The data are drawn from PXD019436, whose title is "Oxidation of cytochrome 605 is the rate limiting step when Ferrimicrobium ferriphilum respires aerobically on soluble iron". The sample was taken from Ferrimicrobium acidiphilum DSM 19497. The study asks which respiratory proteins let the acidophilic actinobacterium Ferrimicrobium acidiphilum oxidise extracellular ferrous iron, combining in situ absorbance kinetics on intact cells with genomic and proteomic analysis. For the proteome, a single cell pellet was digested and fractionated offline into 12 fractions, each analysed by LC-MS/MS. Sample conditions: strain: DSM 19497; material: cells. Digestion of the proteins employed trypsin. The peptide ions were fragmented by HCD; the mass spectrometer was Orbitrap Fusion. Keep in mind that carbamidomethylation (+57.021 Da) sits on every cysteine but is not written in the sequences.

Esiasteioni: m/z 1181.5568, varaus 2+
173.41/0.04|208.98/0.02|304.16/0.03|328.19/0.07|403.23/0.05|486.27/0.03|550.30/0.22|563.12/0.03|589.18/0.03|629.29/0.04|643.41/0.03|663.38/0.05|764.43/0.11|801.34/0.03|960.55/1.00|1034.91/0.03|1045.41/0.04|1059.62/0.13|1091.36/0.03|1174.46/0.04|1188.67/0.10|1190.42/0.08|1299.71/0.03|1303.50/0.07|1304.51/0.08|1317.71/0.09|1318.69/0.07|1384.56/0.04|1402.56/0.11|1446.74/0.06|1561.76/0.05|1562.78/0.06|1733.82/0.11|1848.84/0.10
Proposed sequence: VIDWDGDDEEEVPVTIFVER [0.99]
Modifications: none
Elemental formula: C105H156N24O38
Precursor mass error: -0.9 ppm
Bond coverage: 14 of 19
Order not fixed by the main ion series: V1-D3, G6-D7, P13-V14, E19-R20
Explained peaks:
173.41/0.04 <unknown>|208.98/0.02 <unknown>|304.16/0.03 <y2>|328.19/0.07 <b3>|403.23/0.05 <y3>|486.27/0.03 <unknown>|550.30/0.22 <y4>|563.12/0.03 <unknown>|589.18/0.03 <unknown>|629.29/0.04 <b5>|643.41/0.03 <unknown>|663.38/0.05 <y5>|764.43/0.11 <y6>|801.34/0.03 <b7>|960.55/1.00 <y8>|1034.91/0.03 <unknown>|1045.41/0.04 <b9>|1059.62/0.13 <y9>|1091.36/0.03 <unknown>|1174.46/0.04 <b10>|1188.67/0.10 <y10>|1190.42/0.08 <unknown>|1299.71/0.03 <y11-H2O>|1303.50/0.07 <b11>|1304.51/0.08 <b11 isotope>|1317.71/0.09 <y11>|1318.69/0.07 <unknown>|1384.56/0.04 <b12-H2O>|1402.56/0.11 <b12>|1446.74/0.06 <y12>|1561.76/0.05 <y13>|1562.78/0.06 <unknown>|1733.82/0.11 <y15>|1848.84/0.10 <y16>